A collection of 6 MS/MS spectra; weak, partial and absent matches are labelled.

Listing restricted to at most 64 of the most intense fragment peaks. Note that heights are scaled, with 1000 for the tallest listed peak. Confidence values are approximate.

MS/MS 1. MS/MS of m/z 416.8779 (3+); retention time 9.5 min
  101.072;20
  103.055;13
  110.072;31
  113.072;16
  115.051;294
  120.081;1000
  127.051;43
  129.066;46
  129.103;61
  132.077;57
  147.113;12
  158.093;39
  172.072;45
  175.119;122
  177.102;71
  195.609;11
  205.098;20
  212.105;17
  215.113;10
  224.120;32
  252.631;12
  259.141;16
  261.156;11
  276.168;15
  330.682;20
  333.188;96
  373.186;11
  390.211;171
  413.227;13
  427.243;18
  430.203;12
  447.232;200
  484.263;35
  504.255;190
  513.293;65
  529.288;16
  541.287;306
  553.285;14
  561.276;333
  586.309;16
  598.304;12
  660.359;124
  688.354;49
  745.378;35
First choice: NR[Dimethyl]GAGGFGGGGGTR [85%]; or something unlisted [15%]
Fragment assignments:
| m/z | ion |
|---|---|
| 175.12 | y1 |
| 276.17 | y2 |
| 333.19 | y3 |
| 390.21 | y4 |
| 195.61 | y4 2+ |
| 447.23 | y5 |
| 224.12 | y5 2+ |
| 504.26 | y6 |
| 252.63 | y6 2+ |
| 561.28 | y7 |
| 427.24 | b4 |
| 484.26 | b5 |
| 541.29 | b6 |
| 688.35 | b7 |
| 745.38 | b8 |
| 158.09 | y1-NH3 |
| 259.14 | y2-NH3 |
| 430.20 | y5-NH3 |
| 215.11 | y5-H2O 2+ |
| 513.29 | a6 |
| 660.36 | a7 |
| 101.07 | internal-GA-CO |
| 115.05 | internal-GG |
| 129.07 | internal-GA |
| 172.07 | internal-GGG |
| 177.10 | internal-GF-CO |
| 205.10 | internal-GF |
| 120.08 | immonium F |

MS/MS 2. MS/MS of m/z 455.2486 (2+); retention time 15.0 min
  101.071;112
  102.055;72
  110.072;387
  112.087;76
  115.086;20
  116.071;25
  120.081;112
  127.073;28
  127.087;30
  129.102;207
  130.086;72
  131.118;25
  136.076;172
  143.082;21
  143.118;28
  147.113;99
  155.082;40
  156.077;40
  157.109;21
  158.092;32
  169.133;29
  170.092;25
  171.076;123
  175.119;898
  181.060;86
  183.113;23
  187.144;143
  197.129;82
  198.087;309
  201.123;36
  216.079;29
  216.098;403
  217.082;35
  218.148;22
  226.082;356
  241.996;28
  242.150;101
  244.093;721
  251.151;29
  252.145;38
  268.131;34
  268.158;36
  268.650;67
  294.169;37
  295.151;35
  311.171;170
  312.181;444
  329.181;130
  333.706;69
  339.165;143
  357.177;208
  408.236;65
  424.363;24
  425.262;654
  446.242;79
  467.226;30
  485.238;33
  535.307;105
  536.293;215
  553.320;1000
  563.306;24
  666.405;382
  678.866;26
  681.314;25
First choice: [Formyl]-NTLQLHR [85%]; or something unlisted [15%]
Fragment assignments:
| m/z | ion |
|---|---|
| 175.12 | y1 |
| 312.18 | y2 |
| 425.26 | y3 |
| 553.32 | y4 |
| 666.41 | y5 |
| 333.71 | y5 2+ |
| 244.09 | b2 |
| 357.18 | b3 |
| 485.24 | b4 |
| 157.11 | y1-H2O |
| 158.09 | y1-NH3 |
| 294.17 | y2-H2O |
| 295.15 | y2-NH3 |
| 408.24 | y3-NH3 |
| 535.31 | y4-H2O |
| 536.29 | y4-NH3 |
| 268.65 | y4-NH3 2+ |
| 226.08 | b2-H2O |
| 339.17 | b3-H2O |
| 467.23 | b4-H2O |
| 216.10 | a2 |
| 329.18 | a3 |
| 446.24 | parent-H2O 2+ |
| 242.15 | internal-LQ |
| 251.15 | internal-LH |
| 101.07 | immonium Q |
| 110.07 | immonium H |
| 112.09 | immonium R-NH3 |

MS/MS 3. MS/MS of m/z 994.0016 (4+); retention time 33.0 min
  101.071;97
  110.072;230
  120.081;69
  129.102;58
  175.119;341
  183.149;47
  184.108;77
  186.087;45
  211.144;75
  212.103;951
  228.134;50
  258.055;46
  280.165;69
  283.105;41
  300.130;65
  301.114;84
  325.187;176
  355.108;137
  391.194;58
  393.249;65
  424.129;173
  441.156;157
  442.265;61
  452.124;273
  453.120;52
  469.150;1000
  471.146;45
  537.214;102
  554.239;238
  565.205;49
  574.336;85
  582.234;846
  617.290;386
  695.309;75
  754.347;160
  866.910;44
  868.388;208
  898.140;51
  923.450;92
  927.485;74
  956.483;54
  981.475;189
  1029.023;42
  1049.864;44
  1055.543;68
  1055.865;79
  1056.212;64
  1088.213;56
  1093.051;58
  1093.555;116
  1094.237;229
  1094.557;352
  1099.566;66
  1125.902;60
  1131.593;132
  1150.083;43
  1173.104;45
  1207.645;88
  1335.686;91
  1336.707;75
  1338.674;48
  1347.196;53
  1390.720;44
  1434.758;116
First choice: C[Carbamidomethyl]N[Ammonia-loss]PNLLNGQLSSPLHFAAGGGHAEIVQILLNHPETDR [55%]; or C[Carbamidomethyl]NPN[Ammonia-loss]LLNGQLSSPLHFAAGGGHAEIVQILLNHPETDR [20%]; or something unlisted [25%]
Fragment assignments for the leading candidate:
| m/z | ion |
|---|---|
| 175.12 | y1 |
| 391.19 | y3 |
| 617.29 | y5 |
| 754.35 | y6 |
| 868.39 | y7 |
| 981.48 | y8 |
| 1094.56 | y9 |
| 1207.65 | y10 |
| 1335.69 | y11 |
| 1434.76 | y12 |
| 1099.57 | y21 2+ |
| 1173.10 | y22 2+ |
| 898.14 | y25 3+ |
| 1055.54 | y30 3+ |
| 1093.56 | y31 3+ |
| 258.06 | b2 |
| 355.11 | b3 |
| 469.15 | b4 |
| 582.23 | b5 |
| 695.31 | b6 |
| 452.12 | b4-NH3 |
| 565.21 | b5-NH3 |
| 441.16 | a4 |
| 554.24 | a5 |
| 183.15 | internal-PL-CO |
| 184.11 | internal-PN-CO |
| 186.09 | internal-GQ |
| 211.14 | internal-PL |
| 212.10 | internal-PN |
| 228.13 | internal-NL |
| 300.13 | internal-NGQ |
| 325.19 | internal-PNL |
| 101.07 | immonium Q |
| 110.07 | immonium H |
| 120.08 | immonium F |

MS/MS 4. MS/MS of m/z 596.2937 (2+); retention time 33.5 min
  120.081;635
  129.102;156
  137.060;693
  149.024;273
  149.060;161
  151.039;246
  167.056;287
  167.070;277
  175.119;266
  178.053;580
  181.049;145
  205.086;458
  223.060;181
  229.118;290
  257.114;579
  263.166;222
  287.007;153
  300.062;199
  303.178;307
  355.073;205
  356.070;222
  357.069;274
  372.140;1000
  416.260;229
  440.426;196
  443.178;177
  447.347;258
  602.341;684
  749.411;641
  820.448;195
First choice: [Formyl]-DIDAFWLQR [90%]
Fragment assignments:
| m/z | ion |
|---|---|
| 175.12 | y1 |
| 303.18 | y2 |
| 416.26 | y3 |
| 602.34 | y4 |
| 749.41 | y5 |
| 820.45 | y6 |
| 257.11 | b2 |
| 372.14 | b3 |
| 443.18 | b4 |
| 229.12 | a2 |
| 120.08 | immonium F |

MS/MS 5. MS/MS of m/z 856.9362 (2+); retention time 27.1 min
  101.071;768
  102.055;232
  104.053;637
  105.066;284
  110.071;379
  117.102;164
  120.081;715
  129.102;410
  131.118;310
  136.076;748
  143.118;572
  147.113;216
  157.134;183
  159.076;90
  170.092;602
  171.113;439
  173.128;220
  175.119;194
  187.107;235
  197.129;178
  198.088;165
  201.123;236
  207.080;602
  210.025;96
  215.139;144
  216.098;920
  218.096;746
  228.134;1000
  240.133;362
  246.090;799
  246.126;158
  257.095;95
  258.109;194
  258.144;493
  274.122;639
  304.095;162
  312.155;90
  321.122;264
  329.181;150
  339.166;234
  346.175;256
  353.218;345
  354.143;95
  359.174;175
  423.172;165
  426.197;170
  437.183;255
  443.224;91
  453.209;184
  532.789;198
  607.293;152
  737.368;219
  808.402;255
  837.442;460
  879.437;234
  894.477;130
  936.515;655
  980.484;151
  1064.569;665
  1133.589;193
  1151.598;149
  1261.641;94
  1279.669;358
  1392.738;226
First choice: GLSILTHDVQSQLNMG [99%]
Fragment assignments:
| m/z | ion |
|---|---|
| 207.08 | y2 |
| 321.12 | y3 |
| 171.11 | b2 |
| 258.14 | b3 |
| 837.44 | b8 |
| 936.52 | b9 |
| 1064.57 | b10 |
| 532.79 | b10 2+ |
| 1151.60 | b11 |
| 1279.67 | b12 |
| 1392.74 | b13 |
| 304.10 | y3-NH3 |
| 240.13 | b3-H2O |
| 353.22 | b4-H2O |
| 1133.59 | b11-H2O |
| 1261.64 | b12-H2O |
| 143.12 | a2 |
| 329.18 | internal-SQL |
| 354.14 | internal-THD |
| 359.17 | internal-LNM |
| 443.22 | internal-VQSQ |
| 453.21 | internal-THDV |
| 101.07 | immonium Q |
| 104.05 | immonium M |
| 110.07 | immonium H |

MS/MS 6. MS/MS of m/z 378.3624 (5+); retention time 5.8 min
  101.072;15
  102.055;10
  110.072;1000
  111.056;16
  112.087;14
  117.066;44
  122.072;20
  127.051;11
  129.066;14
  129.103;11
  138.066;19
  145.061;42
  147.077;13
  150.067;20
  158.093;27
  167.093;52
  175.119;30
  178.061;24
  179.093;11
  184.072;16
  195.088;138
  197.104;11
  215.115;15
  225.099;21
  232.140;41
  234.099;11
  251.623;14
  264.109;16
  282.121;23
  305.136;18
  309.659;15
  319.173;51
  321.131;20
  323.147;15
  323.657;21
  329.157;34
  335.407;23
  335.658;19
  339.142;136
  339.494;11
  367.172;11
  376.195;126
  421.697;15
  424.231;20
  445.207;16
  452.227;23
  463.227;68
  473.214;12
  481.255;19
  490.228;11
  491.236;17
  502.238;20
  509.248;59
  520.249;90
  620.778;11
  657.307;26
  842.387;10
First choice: HGSGS[Formyl]GHSSSHGQHGSGSGR [55%]; or HGSGSGHSSS[Formyl]HGQHGSGSGR [10%]; or HGSGSGHS[Formyl]SSHGQHGSGSGR [5%]; or HGSGSGHSS[Formyl]SHGQHGSGSGR [5%]; or something unlisted [25%]
Fragment assignments for the leading candidate:
| m/z | ion |
|---|---|
| 175.12 | y1 |
| 232.14 | y2 |
| 319.17 | y3 |
| 376.20 | y4 |
| 463.23 | y5 |
| 520.25 | y6 |
| 657.31 | y7 |
| 329.16 | y7 2+ |
| 842.39 | y9 |
| 421.70 | y9 2+ |
| 490.23 | y10 2+ |
| 620.78 | y13 2+ |
| 195.09 | b2 |
| 282.12 | b3 |
| 339.14 | b4 |
| 158.09 | y1-NH3 |
| 215.12 | y2-NH3 |
| 502.24 | y6-H2O |
| 251.62 | y6-H2O 2+ |
| 264.11 | b3-H2O |
| 321.13 | b4-H2O |
| 167.09 | a2 |
| 117.07 | internal-GS-CO |
| 127.05 | internal-GS-H2O |
| 145.06 | internal-GS |
| 197.10 | internal-HS-CO |
| 225.10 | internal-HS |
| 323.15 | internal-HGQ |
| 101.07 | immonium Q |
| 110.07 | immonium H |
| 112.09 | immonium R-NH3 |

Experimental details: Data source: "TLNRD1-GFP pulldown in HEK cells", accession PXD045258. In terms of species, the sample is from Homo sapiens. The sample: strain: HEK293T; material: cell lysate; genotype: transient expression of GFP-TLNRD1; treatment: GFP-TLNRD1 bait; medium: DMEM with 10% fetal bovine serum; extract: GFP-Trap pulldown. The digest was prepared with trypsin. Instrument and fragmentation method: Orbitrap Fusion Lumos, HCD.